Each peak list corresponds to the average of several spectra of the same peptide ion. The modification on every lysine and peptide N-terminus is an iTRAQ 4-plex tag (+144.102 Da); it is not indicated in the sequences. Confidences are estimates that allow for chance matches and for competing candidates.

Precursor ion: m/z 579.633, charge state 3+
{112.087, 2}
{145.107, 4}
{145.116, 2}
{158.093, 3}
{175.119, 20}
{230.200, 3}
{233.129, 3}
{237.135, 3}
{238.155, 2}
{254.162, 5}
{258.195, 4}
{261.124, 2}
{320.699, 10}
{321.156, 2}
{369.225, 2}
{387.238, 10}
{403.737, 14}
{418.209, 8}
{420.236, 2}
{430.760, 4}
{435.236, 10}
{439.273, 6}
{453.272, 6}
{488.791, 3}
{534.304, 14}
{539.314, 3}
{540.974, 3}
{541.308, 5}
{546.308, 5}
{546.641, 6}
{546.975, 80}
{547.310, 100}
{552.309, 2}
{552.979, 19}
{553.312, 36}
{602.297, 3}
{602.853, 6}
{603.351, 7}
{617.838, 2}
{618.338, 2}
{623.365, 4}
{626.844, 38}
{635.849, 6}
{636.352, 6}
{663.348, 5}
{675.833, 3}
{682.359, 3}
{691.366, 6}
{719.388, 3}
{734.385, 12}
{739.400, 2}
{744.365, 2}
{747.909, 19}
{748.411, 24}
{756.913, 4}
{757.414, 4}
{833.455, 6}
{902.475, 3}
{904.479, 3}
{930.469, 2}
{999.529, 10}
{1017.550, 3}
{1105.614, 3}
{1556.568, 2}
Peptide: LEPRPS(+79.97)VAEVPYR (99%)
Modified residues: phosphorylation on S6
Elemental formula: C72[13C]3H122N20[15N]O24P
Theoretical neutral mass: 1735.8780 Da
Source protein: Septin-9 (Septin9, Q80UG5)
Residues: 223-235
Annotation:
y1+ +R	175.119
y3+ +PY	435.236
y4+ +V	534.304
y5+ +E	663.348
y6+ +A	734.385
y7+ +V	833.455
y11++	675.833
b1+ +L	258.195
b2+ +E	387.238
b4++ +PR	320.699
b5++ +P	369.225
b9++	602.297
y1-NH3+	158.093
y2-NH3+	321.156
y3-NH3+	418.209
y8-H3PO4+	902.475
y9-H3PO4+	999.529
y11-H3PO4++	626.844
b4-NH3+	623.365
b6-H3PO4++	403.737
b7-H3PO4++	453.272
b8-H3PO4++	488.791
b9-H3PO4+	1105.614
b9-H3PO4++	553.312
a1+	230.200
prec-H3PO4+++	546.975
PY-CO internal	233.129
PR internal	254.162
PY internal	261.124
Imm-R-NH3	112.087
intact tag	145.107
prec-H3PO4+++ 13C	547.310

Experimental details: The sample material stems from Mus musculus. Fragmentation: HCD.